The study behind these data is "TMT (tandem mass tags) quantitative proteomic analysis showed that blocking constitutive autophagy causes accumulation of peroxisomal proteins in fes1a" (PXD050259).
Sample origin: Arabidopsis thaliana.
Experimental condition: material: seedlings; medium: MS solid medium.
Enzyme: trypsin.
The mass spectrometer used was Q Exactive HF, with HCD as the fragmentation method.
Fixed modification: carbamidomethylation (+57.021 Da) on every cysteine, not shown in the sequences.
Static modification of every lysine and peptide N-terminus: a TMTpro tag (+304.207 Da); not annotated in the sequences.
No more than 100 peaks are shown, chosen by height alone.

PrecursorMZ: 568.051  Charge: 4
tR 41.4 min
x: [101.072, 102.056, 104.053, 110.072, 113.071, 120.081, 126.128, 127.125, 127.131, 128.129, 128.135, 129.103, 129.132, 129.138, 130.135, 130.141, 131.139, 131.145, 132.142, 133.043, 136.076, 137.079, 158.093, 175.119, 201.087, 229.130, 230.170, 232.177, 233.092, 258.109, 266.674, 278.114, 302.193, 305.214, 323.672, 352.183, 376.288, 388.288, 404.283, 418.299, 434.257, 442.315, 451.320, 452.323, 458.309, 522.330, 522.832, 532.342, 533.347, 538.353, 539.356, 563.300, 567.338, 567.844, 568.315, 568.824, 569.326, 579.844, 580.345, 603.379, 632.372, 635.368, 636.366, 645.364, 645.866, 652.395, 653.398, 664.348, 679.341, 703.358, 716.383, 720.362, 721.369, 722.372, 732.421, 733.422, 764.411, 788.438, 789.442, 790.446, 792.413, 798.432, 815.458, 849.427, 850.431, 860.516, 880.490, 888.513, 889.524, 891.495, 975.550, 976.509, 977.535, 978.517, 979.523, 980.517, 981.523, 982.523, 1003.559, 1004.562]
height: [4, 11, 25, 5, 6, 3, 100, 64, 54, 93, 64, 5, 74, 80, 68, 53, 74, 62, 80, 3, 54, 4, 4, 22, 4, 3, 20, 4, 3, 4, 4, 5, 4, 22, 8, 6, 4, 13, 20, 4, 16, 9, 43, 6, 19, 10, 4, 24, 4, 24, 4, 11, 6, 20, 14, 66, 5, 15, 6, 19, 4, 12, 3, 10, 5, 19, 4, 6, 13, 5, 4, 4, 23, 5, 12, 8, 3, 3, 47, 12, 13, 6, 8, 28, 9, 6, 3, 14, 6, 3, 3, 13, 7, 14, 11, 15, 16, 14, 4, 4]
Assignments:
m/z 126.128: reporter
m/z 128.129: reporter
m/z 132.142: reporter
m/z 129.138: reporter
m/z 131.139: reporter
m/z 129.132: reporter
m/z 130.135: reporter
m/z 127.125: reporter
m/z 128.135: reporter
m/z 131.145: reporter
m/z 127.131: reporter
m/z 130.141: reporter
m/z 451.320: y1
m/z 849.427: b6
m/z 104.053: imm M
m/z 721.369: b4
m/z 305.214: intact tag
m/z 434.257: b1
m/z 579.844: y4++
m/z 792.413: b5
m/z 102.056: imm E
m/z 563.300: b2
m/z 645.364: y5++
m/z 522.330: y3++
m/z 850.431: b6 isotope
m/z 442.315: y2++
m/z 452.323: y1 isotope
m/z 580.345: y4++ isotope
m/z 664.348: b3
m/z 722.372: b4 isotope
m/z 645.866: y5++ isotope
m/z 703.358: b4-H2O
m/z 522.832: y3++ isotope
m/z 133.043: imm C(cam)
m/z 764.411: a5
Peptide candidates:
* EETGAGMMDCKK (0.99)
Chemical formula: C76[13C]21H164N18[15N]6O30S3 | Matched intensity: 62% | Cleavages seen: 11 of 11
Apparently also in the isolation window: VQAEGVYNSK (3+), giving b2 532.342, y2 538.353, b3 603.379, y3 652.395, b4 732.421, b5 789.442, y4 815.458, b6 888.513